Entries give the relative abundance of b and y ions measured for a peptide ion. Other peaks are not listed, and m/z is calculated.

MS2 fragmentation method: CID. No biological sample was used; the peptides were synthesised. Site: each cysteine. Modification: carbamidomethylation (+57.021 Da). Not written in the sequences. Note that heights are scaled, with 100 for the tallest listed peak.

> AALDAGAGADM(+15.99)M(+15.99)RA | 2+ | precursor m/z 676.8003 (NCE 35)
246.156/2 [y2]
256.166/1 [b3]
371.193/3 [b4]
393.191/5 [y3]
427.678/1 [y8^2+]
442.230/22 [b5]
456.189/3 [y9^2+]
491.708/2 [y10^2+]
499.251/7 [b6]
540.227/15 [y4]
549.221/2 [y11^2+]
570.288/64 [b7]
605.763/28 [y12^2+]
627.310/12 [b8]
632.276/37 [b13^2+]
641.282/8 [y13^2+]
655.254/43 [y5]
698.347/15 [b9]
726.291/18 [y6]
783.312/100 [y7]
813.374/10 [b10]
854.349/18 [y8]
911.371/65 [y9]
960.409/5 [b11]
1107.445/3 [b12]

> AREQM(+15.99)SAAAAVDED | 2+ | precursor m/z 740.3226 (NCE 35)
263.087/4 [y2]
357.188/2 [b3]
378.114/34 [y3]
431.198/2 [b8^2+]
466.716/5 [b9^2+]
477.183/33 [y4]
485.247/5 [b4]
502.235/34 [b10^2+]
548.220/36 [y5]
551.769/27 [b11^2+]
609.283/23 [b12^2+]
619.257/26 [y6]
632.282/6 [b5]
673.804/74 [b13^2+]
690.294/34 [y7]
704.804/11 [y13^2+]
719.314/6 [b6]
761.331/3 [y8]
790.351/29 [b7]
848.363/4 [y9]
861.388/46 [b8]
932.425/60 [b9]
995.399/3 [y10]
1003.463/65 [b10]
1102.531/100 [b11]
1217.558/19 [b12]
1252.500/3 [y12]

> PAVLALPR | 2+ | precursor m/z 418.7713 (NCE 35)
169.097/68 [b2]
175.119/9 [y1]
228.650/1 [y4^2+]
268.166/68 [b3]
272.172/19 [y2]
285.192/1 [y5^2+]
334.726/4 [y6^2+]
370.245/2 [y7^2+]
381.250/49 [b4]
385.256/45 [y3]
452.287/24 [b5]
456.293/99 [y4]
565.371/12 [b6]
569.377/100 [y5]
662.424/1 [b7]
668.445/94 [y6]
739.482/17 [y7]